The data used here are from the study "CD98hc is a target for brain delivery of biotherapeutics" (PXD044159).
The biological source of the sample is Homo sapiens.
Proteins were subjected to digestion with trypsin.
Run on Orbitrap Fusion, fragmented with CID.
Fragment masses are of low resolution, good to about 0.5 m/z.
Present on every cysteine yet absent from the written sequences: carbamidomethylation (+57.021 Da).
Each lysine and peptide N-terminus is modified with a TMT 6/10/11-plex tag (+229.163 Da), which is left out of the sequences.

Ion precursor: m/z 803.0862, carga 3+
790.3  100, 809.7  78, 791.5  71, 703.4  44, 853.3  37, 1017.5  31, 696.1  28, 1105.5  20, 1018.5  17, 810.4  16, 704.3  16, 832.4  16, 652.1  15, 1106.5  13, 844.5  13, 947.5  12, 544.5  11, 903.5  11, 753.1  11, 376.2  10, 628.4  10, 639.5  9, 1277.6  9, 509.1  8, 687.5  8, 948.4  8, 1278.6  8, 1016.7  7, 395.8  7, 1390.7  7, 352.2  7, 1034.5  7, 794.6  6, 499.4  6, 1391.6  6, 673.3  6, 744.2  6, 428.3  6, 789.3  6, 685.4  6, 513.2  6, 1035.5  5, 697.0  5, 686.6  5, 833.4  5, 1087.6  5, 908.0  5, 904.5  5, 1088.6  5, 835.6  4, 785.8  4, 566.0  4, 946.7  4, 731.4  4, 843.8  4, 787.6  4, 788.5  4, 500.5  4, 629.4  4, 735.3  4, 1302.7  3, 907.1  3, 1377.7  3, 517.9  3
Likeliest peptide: VVAEGFDSAN(deam)GINISPDDK, 0.95
Chemical formula: C99[13C]8H169N23[15N]2O37
Calculated monoisotopic mass: 2406.2320 Da
Precursor error: +2.0 ppm
Share of listed intensity explained: 73%
Backbone bonds with an ion: 14 of 18
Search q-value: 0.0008
Protein match: Serum paraoxonase/arylesterase 2 (PON2, Q15165)
Organism: Homo sapiens
Peak identities:
376.2: y1
703.4: y4
352.2: y4^2+
790.3: y5
395.8: y5^2+
903.5: y6
1017.5: y7
1302.7: y10
652.1: y10^2+
428.3: b2
499.4: b3
628.4: b4
685.4: b5
832.4: b6
947.5: b7
1034.5: b8
1105.5: b9
1277.6: b11
639.5: b11^2+
1390.7: b12
696.1: b12^2+
753.1: b13^2+
809.7: b14^2+
853.3: b15^2+
1087.6: b9-H2O
544.5: b9-H2O^2+
629.4: b4 isotope
704.3: y4 isotope
833.4: b6 isotope
904.5: y6 isotope
948.4: b7 isotope
1018.5: y7 isotope
1035.5: b8 isotope
1106.5: b9 isotope
1278.6: b11 isotope
1391.6: b12 isotope